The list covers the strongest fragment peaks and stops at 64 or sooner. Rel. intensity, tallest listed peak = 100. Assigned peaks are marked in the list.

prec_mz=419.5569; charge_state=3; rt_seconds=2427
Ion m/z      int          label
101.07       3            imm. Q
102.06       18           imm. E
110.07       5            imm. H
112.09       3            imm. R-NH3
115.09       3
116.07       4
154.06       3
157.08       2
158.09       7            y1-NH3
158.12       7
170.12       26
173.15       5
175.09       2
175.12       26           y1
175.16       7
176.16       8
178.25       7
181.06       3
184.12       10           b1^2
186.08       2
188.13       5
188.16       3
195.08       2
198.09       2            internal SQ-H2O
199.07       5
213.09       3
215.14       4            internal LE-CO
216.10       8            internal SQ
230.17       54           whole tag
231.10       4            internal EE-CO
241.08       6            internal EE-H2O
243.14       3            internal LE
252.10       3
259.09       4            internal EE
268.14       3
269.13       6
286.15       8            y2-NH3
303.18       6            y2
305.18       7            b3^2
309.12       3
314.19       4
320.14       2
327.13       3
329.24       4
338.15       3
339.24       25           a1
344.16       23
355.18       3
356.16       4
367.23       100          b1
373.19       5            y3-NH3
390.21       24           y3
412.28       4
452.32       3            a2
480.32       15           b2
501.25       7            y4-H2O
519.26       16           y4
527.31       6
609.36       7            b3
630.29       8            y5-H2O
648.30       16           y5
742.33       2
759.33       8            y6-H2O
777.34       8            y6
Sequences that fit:
* (tmt)-HLEEESQR [0.99]
PTMs: a TMT 6/10/11-plex tag on the N-terminus | Backbone bonds with an ion: 7 of 7 | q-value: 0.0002 | Taxon: Desulfitobacterium hafniense | Observed mass: 1255.649 Da

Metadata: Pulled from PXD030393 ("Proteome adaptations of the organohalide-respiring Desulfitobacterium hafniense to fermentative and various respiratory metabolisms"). Organism: Desulfitobacterium hafniense DCB-2. Experimental condition: strain: DCB-2; material: cells; extract: OFF-Gel peptide fraction; fraction: 01. Cleaved with trypsin. Instrument used: Orbitrap Fusion Lumos. Fragmentation used: HCD.